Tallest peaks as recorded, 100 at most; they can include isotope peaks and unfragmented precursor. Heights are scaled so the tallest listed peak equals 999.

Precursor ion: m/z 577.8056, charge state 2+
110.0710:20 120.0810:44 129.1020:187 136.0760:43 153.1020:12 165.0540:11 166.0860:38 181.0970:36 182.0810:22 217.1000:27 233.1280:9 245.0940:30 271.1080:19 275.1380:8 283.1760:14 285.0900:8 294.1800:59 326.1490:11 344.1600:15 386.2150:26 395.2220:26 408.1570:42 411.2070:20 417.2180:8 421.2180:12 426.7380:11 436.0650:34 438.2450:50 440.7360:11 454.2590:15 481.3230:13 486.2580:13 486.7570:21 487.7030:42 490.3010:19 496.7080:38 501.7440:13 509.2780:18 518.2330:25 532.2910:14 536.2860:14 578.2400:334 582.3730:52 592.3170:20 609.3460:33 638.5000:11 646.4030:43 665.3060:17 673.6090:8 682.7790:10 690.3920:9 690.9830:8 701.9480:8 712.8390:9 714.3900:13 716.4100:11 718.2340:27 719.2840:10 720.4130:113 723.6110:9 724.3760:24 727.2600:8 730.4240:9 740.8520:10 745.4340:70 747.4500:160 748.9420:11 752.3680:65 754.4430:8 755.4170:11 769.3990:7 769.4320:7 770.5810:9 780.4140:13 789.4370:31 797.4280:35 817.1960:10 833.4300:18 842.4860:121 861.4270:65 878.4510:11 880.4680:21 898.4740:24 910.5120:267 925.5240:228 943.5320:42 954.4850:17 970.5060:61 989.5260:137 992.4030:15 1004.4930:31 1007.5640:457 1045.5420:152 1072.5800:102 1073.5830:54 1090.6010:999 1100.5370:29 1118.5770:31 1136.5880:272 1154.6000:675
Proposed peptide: M(ox)PYTRPVKF (0.99)
Modifications: oxidation on M1
Theoretical neutral mass: 1153.5954 Da
Error: +1.1 ppm
Explained intensity: 41%
Bond coverage: 7 of 8
Labelled peaks: 120.0810 (imm F), 136.0760 (imm Y), 166.0860 (y1), 181.0970 (b2-64), 217.1000 (a2), 245.0940 (b2), 294.1800 (y2), 344.1600 (b3-64), 408.1570 (b3), 421.2180 (int. YTR), 481.3230 (int. RPVK), 486.2580 (b8-18^2), 490.3010 (y4), 646.4030 (y5), 665.3060 (b5), 714.3900 (int. PYTRPV), 730.4240 (y6-17), 747.4500 (y6), 797.4280 (b7-64), 833.4300 (a7), 861.4270 (b7), 910.5120 (y7), 925.5240 (b8-64), 989.5260 (b8), 1007.5640 (y8), 1154.6000 (precursor)

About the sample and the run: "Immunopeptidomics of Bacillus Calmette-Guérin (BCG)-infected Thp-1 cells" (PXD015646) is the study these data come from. The sample: organism: Homo sapiens infected with Mycobacterium bovis BCG; strain: THP-1; material: macrophage-like cells (PMA-differentiated); treatment: infection with BCG-GFP; extract: HLA class I-bound peptides (W6/32 immunoprecipitation); fraction: pooled even HPLC fractions. The peptides went into the measurement without being digested by a protease. Instrument | Orbitrap Fusion Lumos.